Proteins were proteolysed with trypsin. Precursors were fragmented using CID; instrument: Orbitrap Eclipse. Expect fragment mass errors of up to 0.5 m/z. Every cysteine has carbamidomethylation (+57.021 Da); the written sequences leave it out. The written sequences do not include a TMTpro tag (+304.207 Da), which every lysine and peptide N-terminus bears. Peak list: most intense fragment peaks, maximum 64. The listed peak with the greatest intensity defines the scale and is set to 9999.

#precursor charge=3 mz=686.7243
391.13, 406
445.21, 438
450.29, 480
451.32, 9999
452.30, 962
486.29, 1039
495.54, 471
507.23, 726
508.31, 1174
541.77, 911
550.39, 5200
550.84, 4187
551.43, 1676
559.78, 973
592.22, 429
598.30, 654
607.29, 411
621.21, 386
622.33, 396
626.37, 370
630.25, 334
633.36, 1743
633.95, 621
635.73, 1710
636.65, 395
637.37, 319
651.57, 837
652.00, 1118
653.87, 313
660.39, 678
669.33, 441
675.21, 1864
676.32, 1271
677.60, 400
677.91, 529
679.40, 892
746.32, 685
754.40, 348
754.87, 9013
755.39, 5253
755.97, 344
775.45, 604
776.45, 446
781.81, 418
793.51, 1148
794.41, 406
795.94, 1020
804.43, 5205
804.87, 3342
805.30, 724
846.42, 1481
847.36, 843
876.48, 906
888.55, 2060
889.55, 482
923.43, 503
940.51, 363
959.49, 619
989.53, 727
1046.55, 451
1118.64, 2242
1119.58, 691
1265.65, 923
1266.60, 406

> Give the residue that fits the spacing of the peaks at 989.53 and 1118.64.
Observed 129.11, residue mass 129.04, matched to glutamate (E).

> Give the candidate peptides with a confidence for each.
1) LELDITEFNEVK: firm

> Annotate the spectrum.
  451.32 y1
  452.30 y1 isotope
  486.29 b6-H2O++
  550.39 y2
  550.84 b7-H2O++
  559.78 b7++
  633.36 b8++ or y8-H2O++
  660.39 b3
  679.40 y3
  754.87 b10++
  793.51 y4
  794.41 y4 isotope
  804.43 b11++
  888.55 b5
  889.55 b5 isotope
  940.51 y5
  989.53 b6
  1118.64 b7
  1119.58 b7 isotope
  1265.65 b8
  1266.60 b8 isotope

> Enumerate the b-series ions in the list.
b3, b5, b6, b7, b8, b10 and b11.

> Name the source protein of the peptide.
Uncharacterized protein (KY5_2359c, A0A291Q7B8), residues 90 to 101.

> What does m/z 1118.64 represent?
At m/z 1118.64: b7, corresponding to the first 7 residues (LELDITE), charge 1+.

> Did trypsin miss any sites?
No missed sites.